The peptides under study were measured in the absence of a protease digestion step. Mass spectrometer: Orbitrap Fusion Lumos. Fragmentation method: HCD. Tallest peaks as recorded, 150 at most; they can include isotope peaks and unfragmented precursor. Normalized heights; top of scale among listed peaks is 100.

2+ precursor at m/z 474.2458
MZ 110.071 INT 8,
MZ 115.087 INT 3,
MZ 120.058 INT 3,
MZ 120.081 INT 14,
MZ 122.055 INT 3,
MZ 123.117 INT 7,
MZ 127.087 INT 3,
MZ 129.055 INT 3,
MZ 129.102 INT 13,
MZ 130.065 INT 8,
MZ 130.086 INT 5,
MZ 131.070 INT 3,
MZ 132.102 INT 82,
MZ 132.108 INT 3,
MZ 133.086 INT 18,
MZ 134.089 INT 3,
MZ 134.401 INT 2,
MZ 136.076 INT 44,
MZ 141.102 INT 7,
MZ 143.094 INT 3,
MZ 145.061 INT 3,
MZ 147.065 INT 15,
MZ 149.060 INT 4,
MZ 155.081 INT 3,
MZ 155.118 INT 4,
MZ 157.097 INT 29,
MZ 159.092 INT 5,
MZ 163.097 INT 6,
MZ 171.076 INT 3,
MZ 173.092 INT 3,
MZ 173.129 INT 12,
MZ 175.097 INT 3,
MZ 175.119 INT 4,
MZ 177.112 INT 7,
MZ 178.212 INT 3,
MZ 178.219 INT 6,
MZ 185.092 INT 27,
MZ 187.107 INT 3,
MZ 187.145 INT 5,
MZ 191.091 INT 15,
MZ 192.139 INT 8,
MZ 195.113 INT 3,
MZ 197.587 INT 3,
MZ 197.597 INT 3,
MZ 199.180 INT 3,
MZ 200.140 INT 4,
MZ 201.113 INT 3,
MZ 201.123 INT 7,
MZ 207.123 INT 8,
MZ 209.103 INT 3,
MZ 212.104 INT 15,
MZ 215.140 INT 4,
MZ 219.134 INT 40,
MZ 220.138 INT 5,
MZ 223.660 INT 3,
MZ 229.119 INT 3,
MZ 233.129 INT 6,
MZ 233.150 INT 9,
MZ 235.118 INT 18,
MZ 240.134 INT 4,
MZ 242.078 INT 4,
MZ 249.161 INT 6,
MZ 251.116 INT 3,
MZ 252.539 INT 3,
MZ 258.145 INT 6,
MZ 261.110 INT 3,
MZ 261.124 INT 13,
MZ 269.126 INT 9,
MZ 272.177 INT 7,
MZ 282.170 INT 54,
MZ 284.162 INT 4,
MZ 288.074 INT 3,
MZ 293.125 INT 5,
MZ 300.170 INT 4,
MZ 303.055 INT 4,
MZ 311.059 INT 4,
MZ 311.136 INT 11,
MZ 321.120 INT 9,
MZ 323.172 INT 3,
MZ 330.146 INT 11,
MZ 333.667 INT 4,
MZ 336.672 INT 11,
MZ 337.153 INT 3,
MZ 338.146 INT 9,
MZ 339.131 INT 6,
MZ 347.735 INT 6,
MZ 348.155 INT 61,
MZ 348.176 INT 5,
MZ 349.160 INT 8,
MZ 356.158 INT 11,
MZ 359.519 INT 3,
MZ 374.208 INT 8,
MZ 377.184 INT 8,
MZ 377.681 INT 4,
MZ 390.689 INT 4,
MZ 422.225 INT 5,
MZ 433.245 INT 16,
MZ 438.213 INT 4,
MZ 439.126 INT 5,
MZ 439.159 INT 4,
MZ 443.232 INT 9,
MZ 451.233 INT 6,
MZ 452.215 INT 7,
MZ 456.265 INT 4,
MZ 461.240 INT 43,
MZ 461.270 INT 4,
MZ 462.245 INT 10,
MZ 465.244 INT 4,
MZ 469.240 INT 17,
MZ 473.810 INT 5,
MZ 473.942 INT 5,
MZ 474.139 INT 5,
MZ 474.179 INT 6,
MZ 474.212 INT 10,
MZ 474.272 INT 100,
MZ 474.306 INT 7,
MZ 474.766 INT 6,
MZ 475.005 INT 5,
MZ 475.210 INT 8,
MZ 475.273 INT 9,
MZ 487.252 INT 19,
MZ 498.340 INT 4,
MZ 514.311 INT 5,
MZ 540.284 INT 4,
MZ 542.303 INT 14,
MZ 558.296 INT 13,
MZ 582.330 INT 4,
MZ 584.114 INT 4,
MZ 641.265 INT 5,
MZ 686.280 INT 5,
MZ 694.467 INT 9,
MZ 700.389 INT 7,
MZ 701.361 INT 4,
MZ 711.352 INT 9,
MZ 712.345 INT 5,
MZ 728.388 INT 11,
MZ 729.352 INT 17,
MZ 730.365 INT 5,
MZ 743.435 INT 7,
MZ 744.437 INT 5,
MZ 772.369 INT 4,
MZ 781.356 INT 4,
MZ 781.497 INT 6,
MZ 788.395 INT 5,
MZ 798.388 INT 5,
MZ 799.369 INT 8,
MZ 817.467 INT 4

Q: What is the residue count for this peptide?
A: The peptide has 9 residues.

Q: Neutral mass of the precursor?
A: 946.477 Da = 2 × (m/z − 1.00728).

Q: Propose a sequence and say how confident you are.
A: SPYLPNGSL
P(correct): 99%

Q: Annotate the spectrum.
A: 132.102 -> y1; 348.155 -> b3; 136.076 -> Imm-Y; 461.240 -> b4; 219.134 -> y2; 157.097 -> a2; 185.092 -> b2; 487.252 -> y5; 729.352 -> b7; 469.240 -> y5-18; 433.245 -> a4; 212.104 -> PN internal; 261.124 -> PY internal; 558.296 -> b5; 330.146 -> b3-18; 356.158 -> PNGS internal; 462.245 -> b4+i; 269.126 -> PNG internal; 711.352 -> b7-18; 443.232 -> b4-18; 374.208 -> PYL internal; 349.160 -> b3+i; 799.369 -> b8-17; 201.123 -> y2-18; 258.145 -> y3-18; 233.129 -> PY-28 internal; 220.138 -> y2+i; 582.330 -> y6-18; 465.244 -> precursor-18(2+); 540.284 -> b5-18; 701.361 -> a7; 145.061 -> GS internal

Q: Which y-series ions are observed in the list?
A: y1, y2 and y5.

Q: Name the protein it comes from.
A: Transcription factor 7-like 2 (TCF7L2, Q9NQB0), residues 113 to 121.